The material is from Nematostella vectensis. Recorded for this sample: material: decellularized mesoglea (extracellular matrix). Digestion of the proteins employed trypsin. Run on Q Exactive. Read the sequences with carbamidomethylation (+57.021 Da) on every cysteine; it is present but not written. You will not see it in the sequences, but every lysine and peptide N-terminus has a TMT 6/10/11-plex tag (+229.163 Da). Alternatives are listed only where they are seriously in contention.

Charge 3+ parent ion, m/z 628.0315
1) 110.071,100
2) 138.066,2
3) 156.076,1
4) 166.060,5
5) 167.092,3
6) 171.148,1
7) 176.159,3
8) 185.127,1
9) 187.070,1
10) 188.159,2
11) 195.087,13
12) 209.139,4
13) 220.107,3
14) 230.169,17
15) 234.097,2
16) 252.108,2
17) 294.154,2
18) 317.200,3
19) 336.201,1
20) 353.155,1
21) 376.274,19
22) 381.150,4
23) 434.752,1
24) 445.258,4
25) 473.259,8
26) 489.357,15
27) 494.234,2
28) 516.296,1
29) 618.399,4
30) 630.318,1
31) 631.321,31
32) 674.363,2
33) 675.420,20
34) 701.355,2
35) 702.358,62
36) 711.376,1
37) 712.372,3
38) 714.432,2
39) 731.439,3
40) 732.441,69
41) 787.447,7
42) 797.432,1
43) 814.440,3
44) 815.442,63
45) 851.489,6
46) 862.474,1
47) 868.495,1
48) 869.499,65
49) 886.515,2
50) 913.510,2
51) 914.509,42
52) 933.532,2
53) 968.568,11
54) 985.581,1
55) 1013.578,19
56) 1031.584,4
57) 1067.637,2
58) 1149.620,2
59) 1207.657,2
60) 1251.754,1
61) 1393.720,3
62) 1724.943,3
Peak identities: 376.274 (y1) | 489.357 (y2) | 618.399 (y3) | 675.420 (y4) | 732.441 (y5) | 869.499 (y6) | 968.568 (y7) | 1067.637 (y8) | 1251.754 (y10) | 317.200 (b1) | 445.258 (b2) | 516.296 (b3) | 631.321 (b4) | 702.358 (b5) | 815.442 (b6) | 914.509 (b7) | 1013.578 (b8) | 1207.657 (b10) | 1393.720 (b12) | 714.432 (y5-H2O) | 851.489 (y6-H2O) | 797.432 (b6-H2O) | 674.363 (a5) | 787.447 (a6) | 886.515 (a7) | 985.581 (a8) | 167.092 (internal HG-CO) | 185.127 (internal AI) | 187.070 (internal AD) | 195.087 (internal HG) | 252.108 (internal HGG) | 294.154 (internal VHG) | 336.201 (internal VVH) | 381.150 (internal HGGE) | 110.071 (imm H) | 230.169 (whole tag)
ID: SQADAIVVHGGELK (prob. 99%)
Mods: only the fixed ones
Theoretical neutral mass: 1881.0726 Da
Share of listed intensity explained: 91%
Species: Nematostella vectensis